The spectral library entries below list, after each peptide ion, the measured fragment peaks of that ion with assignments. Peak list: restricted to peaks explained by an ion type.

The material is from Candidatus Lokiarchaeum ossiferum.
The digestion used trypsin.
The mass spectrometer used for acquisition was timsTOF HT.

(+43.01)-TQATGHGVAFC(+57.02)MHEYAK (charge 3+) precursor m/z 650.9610
351.18	141	int GHGV
510.26	245	y4
543.24	150	y8^2+
578.75	261	y9^2+
602.94	161	y16^3+
645.29	256	parent-NH3^3+
647.32	370	y5
656.79	278	y11^2+
725.32	455	y12^2+
753.83	146	y13^2+
778.36	175	y6
804.36	667	y14^2+
830.87	144	y15-H2O^2+
839.88	999	y15^2+
903.90	178	y16^2+
938.39	225	y7
1156.48	195	y9
Confidence: strong